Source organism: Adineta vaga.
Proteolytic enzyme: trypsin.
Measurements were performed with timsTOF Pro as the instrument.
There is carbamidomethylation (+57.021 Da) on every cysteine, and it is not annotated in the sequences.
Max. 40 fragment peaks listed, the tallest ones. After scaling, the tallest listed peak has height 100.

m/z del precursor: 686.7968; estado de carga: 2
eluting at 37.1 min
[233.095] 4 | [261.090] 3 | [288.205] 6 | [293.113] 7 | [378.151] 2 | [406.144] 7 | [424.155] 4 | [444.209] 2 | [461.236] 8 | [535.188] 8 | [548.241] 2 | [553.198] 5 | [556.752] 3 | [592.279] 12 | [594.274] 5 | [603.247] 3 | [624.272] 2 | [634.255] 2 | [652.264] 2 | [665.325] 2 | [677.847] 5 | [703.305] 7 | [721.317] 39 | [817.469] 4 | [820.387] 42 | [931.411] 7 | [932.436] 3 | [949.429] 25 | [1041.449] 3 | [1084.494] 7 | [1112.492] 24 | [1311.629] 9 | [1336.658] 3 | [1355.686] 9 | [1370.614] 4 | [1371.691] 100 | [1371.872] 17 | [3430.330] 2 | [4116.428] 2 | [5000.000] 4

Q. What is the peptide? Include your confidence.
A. EMYEVEMNEAK
Assignment confidence: high, 99%
Lower-ranked matches: -

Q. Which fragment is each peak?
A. 820.387 y7; 721.317 y6; 949.429 y8; 1112.492 y9; 592.279 y5; 461.236 y4; 535.188 b4-H2O; 931.411 y8-H2O; 703.305 y6-H2O; 293.113 int YE; 406.144 b3-H2O; 553.198 b4; 233.095 a2; 424.155 b3; 261.090 b2; 556.752 y9++; 548.241 y9-NH3++; 444.209 y4-NH3; 652.264 b5; 624.272 a5; 634.255 b5-H2O